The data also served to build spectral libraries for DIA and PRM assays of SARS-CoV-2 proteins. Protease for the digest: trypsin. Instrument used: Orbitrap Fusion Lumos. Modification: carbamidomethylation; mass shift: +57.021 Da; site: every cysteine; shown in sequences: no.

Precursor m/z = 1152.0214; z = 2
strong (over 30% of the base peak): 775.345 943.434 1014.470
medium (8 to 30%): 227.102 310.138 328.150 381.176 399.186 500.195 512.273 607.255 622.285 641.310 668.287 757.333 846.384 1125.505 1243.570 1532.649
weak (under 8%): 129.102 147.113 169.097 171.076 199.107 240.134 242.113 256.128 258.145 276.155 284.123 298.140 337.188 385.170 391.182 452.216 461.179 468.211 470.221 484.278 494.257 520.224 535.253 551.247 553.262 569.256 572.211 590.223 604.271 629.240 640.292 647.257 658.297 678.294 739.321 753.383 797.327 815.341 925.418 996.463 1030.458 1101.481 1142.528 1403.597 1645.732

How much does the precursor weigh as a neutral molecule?
Neutral mass: 2302.028 Da; formula: (m/z − 1.00728) × 2.

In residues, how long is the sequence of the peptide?
The peptide is 22 residues long.

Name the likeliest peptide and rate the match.
STAPETAIECTQAPAPASEDEK (0.99)

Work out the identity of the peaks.
129.102 [y1-H2O], 147.113 [y1], 169.097 [int(AP)], 171.076 [b2-H2O], 199.107 [int(PE-CO)], 227.102 [int(PE)], 240.134 [int(APA)], 242.113 [b3-H2O], 256.128 [int(PAS)], 258.145 [y2-H2O], 276.155 [y2], 298.140 [int(APE)], 310.138 [int(PET-H2O)], 328.150 [int(PET)], 337.188 [int(APAP)], 385.170 [int(PASE)], 391.182 [y3], 399.186 [int(TAPE)], 461.179 [int(CTQA)], 468.211 [b5-H2O], 500.195 [int(PASED)], 512.273 [int(PETAI)], 520.224 [y4], 553.262 [int(PAPASE)], 569.256 [b6-H2O], 590.223 [y5-NH3], 607.255 [y5], 622.285 [y12++], 629.240 [int(PASEDE)], 640.292 [b7-H2O], 641.310 [int(PETAIE)], 658.297 [b7], 678.294 [y6], 753.383 [b8-H2O], 757.333 [y7-H2O], 775.345 [y7], 846.384 [y8], 925.418 [y9-H2O], 943.434 [y9], 996.463 [y10-H2O], 1014.470 [y10], 1125.505 [y11-NH3], 1142.528 [y11], 1243.570 [y12], 1403.597 [y13], 1532.649 [y14], 1645.732 [y15]

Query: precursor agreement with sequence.
The calculated value is m/z 1152.0208, and the resulting error is +0.5 ppm.

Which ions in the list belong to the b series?
b7.

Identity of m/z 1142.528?
Peak m/z 1142.528 -> y11: the last 11 residues (QAPAPASEDEK), charge 1+.

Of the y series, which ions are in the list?
y1, y2, y3, y4, y5, y6, y7, y8, y9, y10, y11, y12, y13, y14 and y15.